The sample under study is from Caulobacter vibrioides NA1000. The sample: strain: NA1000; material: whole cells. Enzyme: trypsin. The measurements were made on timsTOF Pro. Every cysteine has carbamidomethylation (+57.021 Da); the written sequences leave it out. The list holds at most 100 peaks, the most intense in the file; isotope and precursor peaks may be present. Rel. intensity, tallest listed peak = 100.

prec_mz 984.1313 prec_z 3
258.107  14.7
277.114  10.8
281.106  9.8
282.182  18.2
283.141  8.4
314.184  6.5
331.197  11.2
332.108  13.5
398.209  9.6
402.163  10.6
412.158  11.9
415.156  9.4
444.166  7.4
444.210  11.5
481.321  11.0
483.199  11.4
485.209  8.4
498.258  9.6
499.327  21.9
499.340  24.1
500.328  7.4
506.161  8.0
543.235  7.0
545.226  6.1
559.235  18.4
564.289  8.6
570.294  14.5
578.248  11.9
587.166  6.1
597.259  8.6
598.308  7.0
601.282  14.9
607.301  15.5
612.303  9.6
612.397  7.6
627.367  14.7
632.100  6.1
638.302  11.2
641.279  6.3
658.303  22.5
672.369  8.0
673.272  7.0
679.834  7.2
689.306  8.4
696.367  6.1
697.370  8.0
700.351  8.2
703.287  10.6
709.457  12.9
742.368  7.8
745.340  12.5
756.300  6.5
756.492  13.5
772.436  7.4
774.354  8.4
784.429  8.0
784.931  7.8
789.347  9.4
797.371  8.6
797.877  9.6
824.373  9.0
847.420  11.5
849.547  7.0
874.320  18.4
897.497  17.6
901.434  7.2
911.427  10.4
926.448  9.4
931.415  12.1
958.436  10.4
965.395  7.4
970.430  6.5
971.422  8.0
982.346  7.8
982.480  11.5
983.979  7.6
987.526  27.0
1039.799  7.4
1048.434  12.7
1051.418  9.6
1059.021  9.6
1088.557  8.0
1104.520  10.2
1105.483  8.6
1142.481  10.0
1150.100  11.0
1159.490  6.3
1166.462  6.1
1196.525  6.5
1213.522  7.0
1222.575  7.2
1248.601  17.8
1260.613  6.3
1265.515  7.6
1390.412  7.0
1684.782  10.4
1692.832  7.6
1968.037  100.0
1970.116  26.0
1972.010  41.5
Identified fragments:
499.327: y5
612.397: y6 +L
772.436: y7 +C
987.526: y9 +TN
1088.557: y10 +T
1248.601: y11 +C
797.371: y15++
1692.832: y16 +V
444.166: b4
545.226: b5 +T
658.303: b6 +L
745.340: b7 +S
931.415: b9 +AD
1159.490: b11 +DL
1059.021: y20-H2O++
641.279: b6-NH3
1142.481: b11-NH3
1684.782: b17-H2O
500.328: y5 isotope
797.877: y15++ isotope
Best match: VNDDTLSADDLVVSNGSCTTNCLAPIAK, confident
Elemental formula: C120H200N34O48S2; Theoretical neutral mass: 2949.3696 Da; Precursor mass error: +0.8 ppm; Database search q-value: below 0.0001; From protein: Glyceraldehyde 3-phosphate dehydrogenase (CCNA_03358, A0A0H3CEP3); Position in protein: 136-163; Taxon: Caulobacter vibrioides; Neutral mass: 2949.372 Da; Residues whose order the peaks leave open: V1-D4, A8-D9, D10-L11, S14-S17, T20-N21, A24-K28